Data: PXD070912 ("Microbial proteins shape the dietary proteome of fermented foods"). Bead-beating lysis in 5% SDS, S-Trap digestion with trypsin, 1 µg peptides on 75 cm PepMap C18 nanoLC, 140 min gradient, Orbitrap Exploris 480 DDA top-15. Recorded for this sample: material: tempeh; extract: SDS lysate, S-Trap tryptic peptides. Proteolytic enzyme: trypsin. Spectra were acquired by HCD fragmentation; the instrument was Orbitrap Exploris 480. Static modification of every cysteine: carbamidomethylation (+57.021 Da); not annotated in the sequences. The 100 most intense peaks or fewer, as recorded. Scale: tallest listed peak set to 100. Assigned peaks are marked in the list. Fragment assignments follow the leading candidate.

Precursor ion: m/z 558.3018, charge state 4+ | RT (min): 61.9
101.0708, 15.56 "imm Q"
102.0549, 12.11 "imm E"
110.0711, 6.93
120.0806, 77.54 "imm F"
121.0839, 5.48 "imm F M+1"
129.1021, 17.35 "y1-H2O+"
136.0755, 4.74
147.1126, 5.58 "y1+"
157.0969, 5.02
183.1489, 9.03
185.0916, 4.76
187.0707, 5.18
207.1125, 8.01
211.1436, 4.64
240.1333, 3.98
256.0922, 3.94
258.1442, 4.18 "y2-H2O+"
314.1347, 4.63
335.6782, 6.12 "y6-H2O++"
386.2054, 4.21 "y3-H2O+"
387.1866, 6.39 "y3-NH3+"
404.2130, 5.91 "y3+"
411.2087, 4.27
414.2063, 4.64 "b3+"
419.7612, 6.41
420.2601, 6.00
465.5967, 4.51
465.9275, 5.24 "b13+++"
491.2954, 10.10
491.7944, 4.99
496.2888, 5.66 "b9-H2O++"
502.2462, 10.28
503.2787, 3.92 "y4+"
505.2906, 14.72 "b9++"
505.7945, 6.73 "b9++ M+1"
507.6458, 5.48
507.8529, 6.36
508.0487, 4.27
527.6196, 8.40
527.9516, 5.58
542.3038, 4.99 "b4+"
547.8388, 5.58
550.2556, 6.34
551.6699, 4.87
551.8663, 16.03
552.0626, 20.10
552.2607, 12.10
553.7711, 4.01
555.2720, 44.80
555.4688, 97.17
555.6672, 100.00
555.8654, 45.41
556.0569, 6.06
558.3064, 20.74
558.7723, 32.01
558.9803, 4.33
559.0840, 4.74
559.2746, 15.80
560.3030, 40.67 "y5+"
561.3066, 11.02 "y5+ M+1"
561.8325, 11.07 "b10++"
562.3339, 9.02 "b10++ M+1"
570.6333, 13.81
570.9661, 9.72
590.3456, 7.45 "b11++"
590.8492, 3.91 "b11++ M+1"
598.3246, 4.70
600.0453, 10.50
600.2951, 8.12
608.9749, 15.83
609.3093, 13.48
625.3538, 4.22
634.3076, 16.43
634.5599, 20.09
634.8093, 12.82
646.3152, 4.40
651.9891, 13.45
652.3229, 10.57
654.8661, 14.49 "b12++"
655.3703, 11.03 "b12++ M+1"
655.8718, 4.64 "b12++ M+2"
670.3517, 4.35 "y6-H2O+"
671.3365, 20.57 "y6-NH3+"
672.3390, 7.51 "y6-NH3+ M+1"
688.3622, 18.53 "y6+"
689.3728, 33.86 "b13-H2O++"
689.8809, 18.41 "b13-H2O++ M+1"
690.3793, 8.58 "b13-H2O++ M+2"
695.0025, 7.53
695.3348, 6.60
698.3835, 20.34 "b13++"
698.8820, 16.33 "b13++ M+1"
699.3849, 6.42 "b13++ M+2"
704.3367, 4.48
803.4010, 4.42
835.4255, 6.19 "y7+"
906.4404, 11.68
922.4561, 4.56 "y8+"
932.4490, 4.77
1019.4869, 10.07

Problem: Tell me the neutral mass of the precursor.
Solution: 2229.178 Da, where the mass equals 4 times (m/z − 1.00728).

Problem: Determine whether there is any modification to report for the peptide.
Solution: No modification to report.

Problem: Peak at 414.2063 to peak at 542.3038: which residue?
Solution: Gap: 128.0975 | Match: lysine (K) | Residue mass: 128.0950

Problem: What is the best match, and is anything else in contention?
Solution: REQKPLGSIIGESFQGVQEK
Confidence in the match: confident

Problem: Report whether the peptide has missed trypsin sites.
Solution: 1, C-terminal to R1.